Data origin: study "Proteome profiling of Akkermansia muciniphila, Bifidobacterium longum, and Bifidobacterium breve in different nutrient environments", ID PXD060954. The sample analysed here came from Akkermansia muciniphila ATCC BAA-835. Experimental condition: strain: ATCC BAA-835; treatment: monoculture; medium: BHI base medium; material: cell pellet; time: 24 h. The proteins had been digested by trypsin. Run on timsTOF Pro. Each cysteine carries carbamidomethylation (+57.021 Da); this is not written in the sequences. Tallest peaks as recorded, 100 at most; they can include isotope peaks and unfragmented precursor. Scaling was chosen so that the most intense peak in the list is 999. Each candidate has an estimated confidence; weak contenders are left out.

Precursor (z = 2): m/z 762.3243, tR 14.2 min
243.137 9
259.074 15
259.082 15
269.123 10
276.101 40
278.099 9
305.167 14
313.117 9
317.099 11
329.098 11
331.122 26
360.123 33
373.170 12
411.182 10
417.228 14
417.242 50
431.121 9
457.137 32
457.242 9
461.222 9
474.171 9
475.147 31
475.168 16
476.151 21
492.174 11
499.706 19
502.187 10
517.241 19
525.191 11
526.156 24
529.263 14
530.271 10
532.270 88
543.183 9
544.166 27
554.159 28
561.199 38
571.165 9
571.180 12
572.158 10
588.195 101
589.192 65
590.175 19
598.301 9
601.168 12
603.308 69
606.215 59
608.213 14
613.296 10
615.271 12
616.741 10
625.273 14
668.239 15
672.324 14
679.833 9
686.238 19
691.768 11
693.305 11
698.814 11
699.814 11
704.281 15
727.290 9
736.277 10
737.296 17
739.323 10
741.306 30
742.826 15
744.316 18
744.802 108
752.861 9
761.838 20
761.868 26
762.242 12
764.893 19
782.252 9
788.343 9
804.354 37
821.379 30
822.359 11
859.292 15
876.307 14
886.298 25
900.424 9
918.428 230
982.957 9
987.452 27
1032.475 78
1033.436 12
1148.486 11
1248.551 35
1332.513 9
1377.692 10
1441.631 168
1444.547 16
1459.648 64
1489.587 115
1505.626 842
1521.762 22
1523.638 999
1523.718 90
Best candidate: QM(ox)TDNPW(diox)ADIER [90%]
PTMs: oxidation on M2 and dioxidation on W7
Calculated mass: 1522.6358 Da
Precursor error: -1.2 ppm
Matched intensity: 43%
Cleavages seen: 7 of 11
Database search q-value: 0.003
Taxon: Akkermansia muciniphila
Neutral mass: 1522.634 Da
Ion assignments: 259.07: b2-NH3; 276.10: b2; 331.12: int. TDN; 360.12: b3-NH3; 417.24: y3; 474.17: b4-H2O; 475.15: b4-NH3; 476.15: b4-NH3 isotope; 492.17: b4; 532.27: y4; 603.31: y5; 606.22: b5; 615.27: int. PW(diox)ADI; 686.24: b6-NH3; 744.32: int. PW(diox)ADIE; 804.35: y6-NH3; 821.38: y6; 900.42: y7-H2O; 918.43: y7; 1032.48: y8; 1248.55: y10; 1332.51: b11-NH3; 1523.64: p